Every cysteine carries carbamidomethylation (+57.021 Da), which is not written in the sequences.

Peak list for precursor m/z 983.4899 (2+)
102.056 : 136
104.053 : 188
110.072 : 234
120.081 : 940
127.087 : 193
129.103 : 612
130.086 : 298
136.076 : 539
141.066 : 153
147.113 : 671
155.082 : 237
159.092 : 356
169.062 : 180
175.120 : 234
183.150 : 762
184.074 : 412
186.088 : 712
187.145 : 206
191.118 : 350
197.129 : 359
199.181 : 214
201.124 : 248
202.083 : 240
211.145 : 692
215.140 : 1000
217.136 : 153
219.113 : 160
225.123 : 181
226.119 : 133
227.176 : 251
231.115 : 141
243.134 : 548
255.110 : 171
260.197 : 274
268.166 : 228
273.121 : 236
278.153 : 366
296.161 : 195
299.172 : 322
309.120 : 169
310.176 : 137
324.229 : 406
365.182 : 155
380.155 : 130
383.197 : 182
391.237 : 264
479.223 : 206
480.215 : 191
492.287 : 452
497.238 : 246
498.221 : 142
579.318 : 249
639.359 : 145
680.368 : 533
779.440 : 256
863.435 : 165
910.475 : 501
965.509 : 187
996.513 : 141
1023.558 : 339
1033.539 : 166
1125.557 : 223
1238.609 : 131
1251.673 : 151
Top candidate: ELANSAEDIIMVTSTIMK
Posterior probability: 0.90
Other possibilities: none
Mods: none
Elemental formula: C83H144N20O30S2
Theoretical neutral mass: 1964.9799 Da
Mass error: -7.4 ppm
Share of listed intensity explained: 42%
Protein: Coatomer subunit gamma (NCU01992, Q7SFN9)
Observed mass: 1964.965 Da
Order not fixed by the main ion series: E1-L2, A3-E7, D8-I9
Annotation: {"215.140": "a2", "147.113": "y1", "129.103": "y1-H2O", "243.134": "b2", "680.368": "y6", "910.475": "y8", "492.287": "y4", "278.153": "y2", "1023.558": "y9", "299.172": "int. LAN", "130.086": "y1-NH3", "391.237": "y3", "779.440": "y7", "579.318": "y5", "497.238": "b5-H2O", "273.121": "int. ANS", "296.161": "b3-H2O", "104.053": "M immonium", "225.123": "b2-H2O", "255.110": "int. ANS-H2O", "1251.673": "y11", "498.221": "b5-NH3", "102.056": "a1"}

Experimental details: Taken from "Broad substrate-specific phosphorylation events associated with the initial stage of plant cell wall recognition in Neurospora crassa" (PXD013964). The sample analysed here came from Neurospora crassa. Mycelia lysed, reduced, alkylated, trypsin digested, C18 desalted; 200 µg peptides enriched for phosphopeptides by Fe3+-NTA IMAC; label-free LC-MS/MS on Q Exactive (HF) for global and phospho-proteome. The sample: strain: FGSC 2489; genotype: wild type; medium: Vogel's salts, pre-grown on 2% sucrose; treatment: D-galacturonic acid + L-rhamnose; dose: 1 mM each; time: 2 minute. The proteins underwent trypsin digestion.